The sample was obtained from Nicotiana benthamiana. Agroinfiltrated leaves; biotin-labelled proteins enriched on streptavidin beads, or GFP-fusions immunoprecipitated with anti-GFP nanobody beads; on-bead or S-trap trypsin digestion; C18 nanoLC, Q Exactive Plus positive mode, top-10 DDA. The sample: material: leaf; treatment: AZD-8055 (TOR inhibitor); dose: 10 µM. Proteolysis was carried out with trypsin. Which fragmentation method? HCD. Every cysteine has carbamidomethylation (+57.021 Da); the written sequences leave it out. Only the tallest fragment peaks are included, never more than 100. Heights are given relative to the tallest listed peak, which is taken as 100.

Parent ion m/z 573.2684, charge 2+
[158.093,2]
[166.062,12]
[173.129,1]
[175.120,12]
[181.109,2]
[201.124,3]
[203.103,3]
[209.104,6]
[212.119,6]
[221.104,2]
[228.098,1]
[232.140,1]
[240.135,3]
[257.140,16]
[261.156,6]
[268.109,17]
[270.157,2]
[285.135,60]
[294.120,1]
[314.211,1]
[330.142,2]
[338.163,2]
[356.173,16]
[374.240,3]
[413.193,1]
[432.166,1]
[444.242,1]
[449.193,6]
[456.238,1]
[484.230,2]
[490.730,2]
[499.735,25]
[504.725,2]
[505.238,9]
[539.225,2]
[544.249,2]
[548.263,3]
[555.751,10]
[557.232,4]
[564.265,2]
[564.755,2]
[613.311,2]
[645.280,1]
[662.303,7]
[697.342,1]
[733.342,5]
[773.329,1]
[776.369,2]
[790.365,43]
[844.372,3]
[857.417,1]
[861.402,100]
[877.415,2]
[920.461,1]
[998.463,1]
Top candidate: FHAGPPYEDI
Confidence in the match: high
Mass error: +2.9 ppm | Explained intensity: 67% | Cleavages seen: 4 of 9 | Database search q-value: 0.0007 | Measured neutral mass: 1144.522 Da | Residues the ladder does not order: P5-I10
Peak annotations:
m/z 181.109: HA-CO internal
m/z 209.104: HA internal
m/z 257.140: a2
m/z 285.135: b2
m/z 338.163: b3-H2O
m/z 356.173: b3
m/z 413.193: b4
m/z 490.730: y9-H2O++
m/z 499.735: y9++
m/z 564.265: precursor-H2O++
m/z 564.755: precursor-NH3++
m/z 733.342: y6
m/z 790.365: y7
m/z 861.402: y8
m/z 998.463: y9